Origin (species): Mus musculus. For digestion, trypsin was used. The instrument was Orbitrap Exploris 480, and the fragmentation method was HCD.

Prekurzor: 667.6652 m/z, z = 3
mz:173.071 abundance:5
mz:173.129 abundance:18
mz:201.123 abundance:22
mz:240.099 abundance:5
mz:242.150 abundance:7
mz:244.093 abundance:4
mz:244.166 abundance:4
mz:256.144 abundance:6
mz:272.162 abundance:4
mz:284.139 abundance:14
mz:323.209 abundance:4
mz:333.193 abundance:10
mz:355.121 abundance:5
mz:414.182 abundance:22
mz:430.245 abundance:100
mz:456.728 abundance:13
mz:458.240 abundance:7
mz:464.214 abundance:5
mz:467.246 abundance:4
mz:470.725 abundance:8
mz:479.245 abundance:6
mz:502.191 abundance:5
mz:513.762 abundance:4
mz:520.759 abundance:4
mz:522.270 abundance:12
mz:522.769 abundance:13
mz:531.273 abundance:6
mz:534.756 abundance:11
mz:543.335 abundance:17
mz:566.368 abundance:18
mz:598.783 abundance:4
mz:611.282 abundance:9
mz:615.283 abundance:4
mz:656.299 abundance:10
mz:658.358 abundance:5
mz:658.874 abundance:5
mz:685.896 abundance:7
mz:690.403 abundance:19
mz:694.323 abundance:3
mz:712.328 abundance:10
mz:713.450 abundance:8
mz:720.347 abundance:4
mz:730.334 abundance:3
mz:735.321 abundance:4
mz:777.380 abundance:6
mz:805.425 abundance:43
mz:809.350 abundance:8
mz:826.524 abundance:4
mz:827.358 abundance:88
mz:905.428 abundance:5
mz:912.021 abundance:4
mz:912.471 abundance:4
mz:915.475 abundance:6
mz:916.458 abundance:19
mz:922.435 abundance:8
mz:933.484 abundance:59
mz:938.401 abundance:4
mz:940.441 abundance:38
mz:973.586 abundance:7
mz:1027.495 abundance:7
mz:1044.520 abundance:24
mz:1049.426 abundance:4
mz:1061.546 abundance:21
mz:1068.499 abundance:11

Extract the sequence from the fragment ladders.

Precursor m/z 667.6652 at 3+ works out to 1999.974 Da neutral mass.

y ladder, starting at 19.018 for water plus a proton, read from the C-terminus:
y2 333.193: +314.175 = a gap that may be K + W (this step gives no order)
y3 430.245: +97.052 = P
y4 543.335: +113.090 = L/I
y5 690.403: +147.068 = F
y6 805.425: +115.022 = D
y7 933.484: +128.059 = Q
y8 1061.546: +128.062 = Q
Step from the final y ion to the whole peptide (MH+): 939.44 = unidentified residues

b series, read from the N-terminus, starting from a proton (1.007):
b? 464.214: +463.207 = unidentified residues
b? 611.282: +147.068 = F
b? 712.328: +101.046 = T
b? 827.358: +115.030 = D
b? 940.441: +113.083 = L/I
b? 1068.499: +128.058 = Q

Result: <gap 463.207>FTDLQQDFLP<gap 314.175>, incomplete where a mass is shown. Read L as L or I.

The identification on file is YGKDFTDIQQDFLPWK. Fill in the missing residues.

463.207 Da is YGKD, whose residues add up to 463.207.
314.175 Da is WK, whose residues add up to 314.174.
The whole peptide comes to 1999.968 Da, against 1999.974 measured.

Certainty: 99%
Annotated peaks:
| m/z | ion |
|---|---|
| 242.150 | internal IQ |
| 244.093 | internal QD |
| 256.144 | internal PW-CO |
| 284.139 | internal PW |
| 333.193 | y2 |
| 414.182 | b7++ |
| 430.245 | y3 |
| 458.240 | y7-H2O++ |
| 464.214 | b4 |
| 467.246 | y7++ |
| 470.725 | b8++ |
| 522.270 | y8-H2O++ |
| 522.769 | y8-H2O++ isotope |
| 531.273 | y8++ |
| 534.756 | b9++ |
| 543.335 | y4 |
| 598.783 | b10++ |
| 611.282 | b5 |
| 656.299 | b11++ |
| 690.403 | y5 |
| 694.323 | b6-H2O |
| 712.328 | b6 |
| 805.425 | y6 |
| 809.350 | b7-H2O |
| 827.358 | b7 |
| 915.475 | y7-H2O |
| 916.458 | y7-NH3 |
| 922.435 | b8-H2O |
| 933.484 | y7 |
| 940.441 | b8 |
| 1044.520 | y8-NH3 |
| 1061.546 | y8 |
| 1068.499 | b9 |